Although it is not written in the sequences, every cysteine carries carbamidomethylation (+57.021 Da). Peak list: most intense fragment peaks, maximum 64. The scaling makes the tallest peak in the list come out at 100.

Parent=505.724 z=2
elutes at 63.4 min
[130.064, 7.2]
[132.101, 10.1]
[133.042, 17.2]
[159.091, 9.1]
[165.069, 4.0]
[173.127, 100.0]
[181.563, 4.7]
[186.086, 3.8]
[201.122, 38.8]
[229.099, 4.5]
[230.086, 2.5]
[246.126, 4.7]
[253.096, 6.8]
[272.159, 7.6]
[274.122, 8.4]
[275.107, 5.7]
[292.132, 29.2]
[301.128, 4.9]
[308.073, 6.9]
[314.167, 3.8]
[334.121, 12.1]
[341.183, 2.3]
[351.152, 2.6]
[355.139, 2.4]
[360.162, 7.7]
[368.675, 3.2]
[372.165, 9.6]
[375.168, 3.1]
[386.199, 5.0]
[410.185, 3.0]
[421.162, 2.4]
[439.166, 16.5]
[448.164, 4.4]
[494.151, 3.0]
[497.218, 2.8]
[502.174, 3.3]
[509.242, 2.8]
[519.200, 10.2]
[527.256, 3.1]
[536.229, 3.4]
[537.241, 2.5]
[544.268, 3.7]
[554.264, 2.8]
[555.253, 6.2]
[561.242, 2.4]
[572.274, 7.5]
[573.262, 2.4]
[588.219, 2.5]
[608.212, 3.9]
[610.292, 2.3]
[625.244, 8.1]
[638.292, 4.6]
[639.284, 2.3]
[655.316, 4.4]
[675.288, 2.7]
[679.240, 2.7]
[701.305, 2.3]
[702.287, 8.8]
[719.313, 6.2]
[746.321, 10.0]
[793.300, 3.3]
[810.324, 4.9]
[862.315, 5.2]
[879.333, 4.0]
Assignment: SLANWM[Oxidation]CL
Est. probability: 99%
Other candidates: nothing close
Intensity explained: 77%
Backbone bonds with an ion: 6 of 7
Source protein: Lysozyme C (LYZ, P61626)
Precursor neutral mass: 1009.433 Da
Residues whose order the peaks leave open: S1-L2
Peak assignments:
[130.064, 7.2] unknown
[132.101, 10.1] y1
[133.042, 17.2] C(cam) immonium
[159.091, 9.1] W immonium
[165.069, 4.0] unknown
[173.127, 100.0] a2
[181.563, 4.7] unknown
[186.086, 3.8] int AN
[201.122, 38.8] b2
[229.099, 4.5] unknown
[230.086, 2.5] unknown
[246.126, 4.7] unknown
[253.096, 6.8] unknown
[272.159, 7.6] b3
[274.122, 8.4] y2-H2O
[275.107, 5.7] unknown
[292.132, 29.2] y2
[301.128, 4.9] int NW
[308.073, 6.9] int M[Oxidation]C
[314.167, 3.8] unknown
[334.121, 12.1] int WM[Oxidation]
[341.183, 2.3] unknown
[351.152, 2.6] unknown
[355.139, 2.4] unknown
[360.162, 7.7] unknown
[368.675, 3.2] unknown
[372.165, 9.6] int ANW
[375.168, 3.1] y3-CH4SO
[386.199, 5.0] b4
[410.185, 3.0] unknown
[421.162, 2.4] unknown
[439.166, 16.5] y3
[448.164, 4.4] int NWM[Oxidation]
[494.151, 3.0] int WM[Oxidation]C
[497.218, 2.8] unknown
[502.174, 3.3] unknown
[509.242, 2.8] unknown
[519.200, 10.2] int ANWM[Oxidation]
[527.256, 3.1] unknown
[536.229, 3.4] unknown
[537.241, 2.5] unknown
[544.268, 3.7] unknown
[554.264, 2.8] b5-H2O
[555.253, 6.2] b5-NH3
[561.242, 2.4] y4-CH4SO
[572.274, 7.5] b5
[573.262, 2.4] unknown
[588.219, 2.5] unknown
[608.212, 3.9] unknown
[610.292, 2.3] unknown
[625.244, 8.1] y4
[638.292, 4.6] unknown
[639.284, 2.3] unknown
[655.316, 4.4] b6-CH4SO
[675.288, 2.7] y5-CH4SO
[679.240, 2.7] unknown
[701.305, 2.3] b6-H2O
[702.287, 8.8] b6-NH3
[719.313, 6.2] b6
[746.321, 10.0] y6-CH4SO
[793.300, 3.3] y6-NH3
[810.324, 4.9] y6
[862.315, 5.2] b7-NH3
[879.333, 4.0] unknown

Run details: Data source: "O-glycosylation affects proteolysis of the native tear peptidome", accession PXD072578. The specimen is from Homo sapiens. Endogenous (native) tear fluid peptides were profiled to characterise circulating O-glycopeptides and how O-glycan proximity affects proteolytic cleavage. Tear fluid from two individual donors and one pooled sample was analysed label-free without enzymatic digestion. Sample conditions: material: tear fluid; extract: endogenous peptides (10 kDa filtrate). The spectra come from peptides that were not subjected to protease digestion. Measured on Orbitrap Eclipse (HCD).